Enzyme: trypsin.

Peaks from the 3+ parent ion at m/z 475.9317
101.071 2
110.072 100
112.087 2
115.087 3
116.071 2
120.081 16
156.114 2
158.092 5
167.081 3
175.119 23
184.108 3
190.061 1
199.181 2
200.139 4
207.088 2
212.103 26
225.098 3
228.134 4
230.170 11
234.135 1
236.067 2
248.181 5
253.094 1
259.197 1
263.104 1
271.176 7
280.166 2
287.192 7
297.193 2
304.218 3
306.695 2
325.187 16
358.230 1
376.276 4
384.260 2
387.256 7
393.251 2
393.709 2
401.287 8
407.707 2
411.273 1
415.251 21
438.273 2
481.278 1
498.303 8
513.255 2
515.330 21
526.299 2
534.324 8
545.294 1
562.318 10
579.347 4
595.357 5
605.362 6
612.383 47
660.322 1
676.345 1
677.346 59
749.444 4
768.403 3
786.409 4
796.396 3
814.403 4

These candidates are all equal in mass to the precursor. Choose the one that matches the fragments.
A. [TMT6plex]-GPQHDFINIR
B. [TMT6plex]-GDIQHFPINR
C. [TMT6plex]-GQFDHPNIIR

The answer is C. Matching b and y ions: 4 for A, 2 for B and 13 for C.

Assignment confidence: 99%
Peaks accounted for: imm(Q) at 101.07, imm(H) at 110.07, imm(R-NH3) at 112.09, imm(F) at 120.08, y1-NH3 at 158.09, y1 at 175.12, internal PN-CO at 184.11, internal NI-CO at 200.14, internal PN at 212.10, internal DH-CO at 225.10, internal NI at 228.13, whole tag at 230.17, internal DH at 253.09, a1 at 259.20, internal FD at 263.10, y2-NH3 at 271.18, b1 at 287.19, y5^2+ at 306.70, internal PNI at 325.19, y3-NH3 at 384.26, a2 at 387.26, y3 at 401.29, b5^2+ at 407.71, b2 at 415.25, internal PNII at 438.27, y4-NH3 at 498.30, b7^2+ at 513.26, y4 at 515.33, a3 at 534.32, b3-NH3 at 545.29, b3 at 562.32, y5-NH3 at 595.36, y5 at 612.38, b4-NH3 at 660.32, b4 at 677.35, y6 at 749.44, a5 at 786.41, b5-H2O at 796.40, b5 at 814.40